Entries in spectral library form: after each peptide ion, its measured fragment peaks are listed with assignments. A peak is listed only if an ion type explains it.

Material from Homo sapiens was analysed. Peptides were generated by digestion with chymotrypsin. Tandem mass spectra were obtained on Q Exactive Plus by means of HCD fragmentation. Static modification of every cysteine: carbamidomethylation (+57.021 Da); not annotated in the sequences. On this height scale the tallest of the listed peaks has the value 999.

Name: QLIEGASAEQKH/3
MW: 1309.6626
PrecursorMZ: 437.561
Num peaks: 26
101.071 281 a1
102.055 367 immonium E
110.071 999 immonium H
156.077 898 y1
214.155 271 a2
224.139 269 b2-18
240.098 119 internal EGA-18
258.107 128 internal EGA
284.169 132 y2
306.657 140 y5^2
337.227 111 b3-18
350.175 274 y6^2
405.200 133 y8-18^2
412.230 156 y3
414.204 317 y8^2
431.557 197 prec-18^3
469.719 504 y9-18^2
478.724 228 y9^2
523.286 375 b5-18
535.266 139 y10^2
541.269 245 y4
594.325 189 b6-18
612.310 221 y5
681.350 156 b7-18
699.343 273 y6
827.400 165 y8
Posterior probability: 99%

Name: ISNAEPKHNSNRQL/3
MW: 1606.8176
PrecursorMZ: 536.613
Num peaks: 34
102.055 26 immonium E
110.072 120 immonium H
158.092 35 internal NA-28
173.128 276 a2
186.087 63 internal NA
201.087 23 internal AE
201.123 174 b2
202.082 92 internal SN
226.155 186 internal PK
273.119 82 internal SNA
315.130 43 internal NAE
315.167 25 b3
402.163 38 internal SNAE
434.723 135 y7^2
469.906 26 y12^3
498.772 36 y8^2
498.915 42 y13^3
530.300 24 y4
538.785 57 y9-17^2
547.297 601 y9^2
602.812 154 y10-18^2
611.817 70 y10^2
617.339 72 y5
638.818 26 y11-17^2
647.336 190 y11^2
695.845 115 y12-17^2
704.358 410 y12^2
730.360 57 b13-17^2
731.379 178 y6
738.868 67 b13^2
739.362 195 y13-17^2
747.873 999 y13^2
868.437 243 y7
1093.585 221 y9
Posterior probability: 99%

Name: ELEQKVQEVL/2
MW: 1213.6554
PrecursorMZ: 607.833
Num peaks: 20
101.071 248 immonium Q
102.055 577 a1
132.102 510 y1
215.139 999 a2
225.123 257 b2-18
231.170 273 y2
243.133 387 b2
354.166 179 b3-18
357.174 176 internal VQE
482.222 116 b4-18
485.272 259 internal EQKV
709.387 379 b6-18
715.431 99 y6
727.390 174 b6
837.447 178 b7-18
838.439 125 b7-17
855.450 127 b7
966.488 345 b8-18
972.537 97 y8
984.498 297 b8
Posterior probability: 99%